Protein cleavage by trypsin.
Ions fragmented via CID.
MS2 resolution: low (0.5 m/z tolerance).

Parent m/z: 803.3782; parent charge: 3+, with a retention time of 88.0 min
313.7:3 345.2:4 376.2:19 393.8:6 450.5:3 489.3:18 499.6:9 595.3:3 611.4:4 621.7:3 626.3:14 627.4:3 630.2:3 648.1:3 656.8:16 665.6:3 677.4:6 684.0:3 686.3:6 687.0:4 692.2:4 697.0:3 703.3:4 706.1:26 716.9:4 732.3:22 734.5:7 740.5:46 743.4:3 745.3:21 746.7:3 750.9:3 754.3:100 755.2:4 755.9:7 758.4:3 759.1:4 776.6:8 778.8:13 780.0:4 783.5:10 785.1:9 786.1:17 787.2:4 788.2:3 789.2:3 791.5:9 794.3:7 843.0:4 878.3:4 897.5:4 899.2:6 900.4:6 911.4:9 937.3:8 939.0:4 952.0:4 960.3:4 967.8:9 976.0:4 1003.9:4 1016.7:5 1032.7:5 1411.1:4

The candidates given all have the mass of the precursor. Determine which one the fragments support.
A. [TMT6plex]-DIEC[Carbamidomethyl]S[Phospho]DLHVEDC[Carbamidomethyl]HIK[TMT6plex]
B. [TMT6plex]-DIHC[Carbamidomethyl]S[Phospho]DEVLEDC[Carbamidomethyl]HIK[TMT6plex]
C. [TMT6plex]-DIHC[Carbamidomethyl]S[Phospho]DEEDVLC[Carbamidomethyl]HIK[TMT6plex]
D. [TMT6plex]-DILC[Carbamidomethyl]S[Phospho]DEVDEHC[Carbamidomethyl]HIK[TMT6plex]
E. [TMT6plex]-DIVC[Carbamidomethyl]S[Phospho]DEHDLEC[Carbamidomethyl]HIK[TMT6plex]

Answer: C

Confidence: 90%
Annotated peaks:
376.2	y1
489.3	y2
626.3	y3
313.7	y3 2+
786.1	y4
393.8	y4 2+
499.6	y6 2+
621.7	y8 2+
686.3	y9 2+
976.0	y13 2+
345.2	b1
595.3	b3
648.1	b8 2+
960.3	b13 2+
1016.7	b14 2+
778.8	y11-H3PO4 2+
656.8	b9-H3PO4 2+
843.0	b12-H3PO4 2+
911.4	b13-H3PO4 2+
967.8	b14-H3PO4 2+
706.1	b10-H3PO4 2+ or b9 2+
627.4	y3 M+1
787.2	y4 M+1